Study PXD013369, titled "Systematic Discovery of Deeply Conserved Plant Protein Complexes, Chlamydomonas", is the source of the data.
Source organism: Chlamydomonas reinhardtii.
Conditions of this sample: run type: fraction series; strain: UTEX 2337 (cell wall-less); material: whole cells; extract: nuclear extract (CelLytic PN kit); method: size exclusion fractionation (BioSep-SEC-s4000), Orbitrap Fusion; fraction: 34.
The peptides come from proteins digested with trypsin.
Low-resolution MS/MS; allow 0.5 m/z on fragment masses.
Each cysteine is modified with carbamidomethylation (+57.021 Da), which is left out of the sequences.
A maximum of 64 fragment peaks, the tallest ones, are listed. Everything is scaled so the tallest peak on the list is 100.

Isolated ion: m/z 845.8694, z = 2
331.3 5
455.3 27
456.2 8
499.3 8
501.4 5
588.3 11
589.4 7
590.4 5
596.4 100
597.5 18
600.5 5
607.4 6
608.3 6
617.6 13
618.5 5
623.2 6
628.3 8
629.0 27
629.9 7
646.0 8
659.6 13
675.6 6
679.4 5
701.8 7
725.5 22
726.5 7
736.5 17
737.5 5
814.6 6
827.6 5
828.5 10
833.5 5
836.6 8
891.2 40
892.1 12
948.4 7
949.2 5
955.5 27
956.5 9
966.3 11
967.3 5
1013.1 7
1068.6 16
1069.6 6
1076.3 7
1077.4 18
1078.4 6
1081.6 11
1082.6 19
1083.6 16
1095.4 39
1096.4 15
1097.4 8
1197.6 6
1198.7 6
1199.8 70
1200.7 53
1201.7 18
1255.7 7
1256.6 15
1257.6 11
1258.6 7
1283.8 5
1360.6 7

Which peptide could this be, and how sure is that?
FADCELDDEPPAGVR (almost certain, 99%)

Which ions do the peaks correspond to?
  331.3 y3
  499.3 y5
  596.4 y6
  725.5 y7
  955.5 y9
  1068.6 y10
  1197.6 y11
  679.4 y12^2
  623.2 b5
  736.5 b6
  966.3 b8
  1095.4 b9
  1360.6 b12
  833.5 b7-H2O
  948.4 b8-H2O
  1077.4 b9-H2O
  597.5 y6 M+1
  726.5 y7 M+1
  737.5 b6 M+1
  956.5 y9 M+1
  967.3 b8 M+1
  1069.6 y10 M+1
  1078.4 b9-H2O M+1
  1096.4 b9 M+1

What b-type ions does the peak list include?
b5, b6, b8, b9 and b12.

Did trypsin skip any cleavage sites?
It has none.